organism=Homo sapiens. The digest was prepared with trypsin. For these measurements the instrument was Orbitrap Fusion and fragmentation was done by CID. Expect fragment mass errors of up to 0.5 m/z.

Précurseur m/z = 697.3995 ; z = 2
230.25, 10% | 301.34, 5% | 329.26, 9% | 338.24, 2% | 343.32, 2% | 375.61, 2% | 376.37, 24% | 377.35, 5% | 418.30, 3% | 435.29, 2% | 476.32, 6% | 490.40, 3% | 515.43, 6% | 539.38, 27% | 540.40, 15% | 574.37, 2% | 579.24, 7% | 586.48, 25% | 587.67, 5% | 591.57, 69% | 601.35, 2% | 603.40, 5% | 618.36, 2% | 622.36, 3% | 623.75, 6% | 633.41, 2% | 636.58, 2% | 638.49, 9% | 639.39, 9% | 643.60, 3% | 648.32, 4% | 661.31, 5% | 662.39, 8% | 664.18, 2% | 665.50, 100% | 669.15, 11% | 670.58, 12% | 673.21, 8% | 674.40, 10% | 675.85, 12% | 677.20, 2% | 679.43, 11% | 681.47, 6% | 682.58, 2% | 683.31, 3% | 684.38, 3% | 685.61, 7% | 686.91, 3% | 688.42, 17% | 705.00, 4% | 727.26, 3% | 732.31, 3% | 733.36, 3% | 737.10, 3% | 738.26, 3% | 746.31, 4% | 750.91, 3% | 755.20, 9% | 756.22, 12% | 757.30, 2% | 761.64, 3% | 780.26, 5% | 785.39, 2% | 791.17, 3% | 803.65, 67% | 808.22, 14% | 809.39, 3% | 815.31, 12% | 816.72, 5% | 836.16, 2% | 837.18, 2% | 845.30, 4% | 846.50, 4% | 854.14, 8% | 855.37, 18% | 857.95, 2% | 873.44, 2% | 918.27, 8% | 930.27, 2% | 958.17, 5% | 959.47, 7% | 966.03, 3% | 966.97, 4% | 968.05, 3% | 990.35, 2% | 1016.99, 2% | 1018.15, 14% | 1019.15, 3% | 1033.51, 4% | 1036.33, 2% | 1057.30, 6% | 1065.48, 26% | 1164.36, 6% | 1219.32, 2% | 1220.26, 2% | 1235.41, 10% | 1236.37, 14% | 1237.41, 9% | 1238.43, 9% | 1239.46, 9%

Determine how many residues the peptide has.
A total of 8 residues.

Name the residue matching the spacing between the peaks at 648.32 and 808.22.
Peak-to-peak difference 159.90; matches cysteine (C) with carbamidomethylation, residue mass 160.03.

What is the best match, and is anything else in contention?
- [TMT6plex]-VFDGC[Carbamidomethyl]PLK[TMT6plex], probability 0.99

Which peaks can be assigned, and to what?
591.57 -> b3+, 803.65 -> y5+, 1065.48 -> y7+, 586.48 -> y3+, 376.37 -> y1+, 688.42 -> parent-H2O++, 808.22 -> b5+, 329.26 -> b1+, 476.32 -> b2+, 377.35 -> y1+ iso1, 301.34 -> a1+, 587.67 -> y3+ iso1, 648.32 -> b4+, 809.39 -> b5+ iso1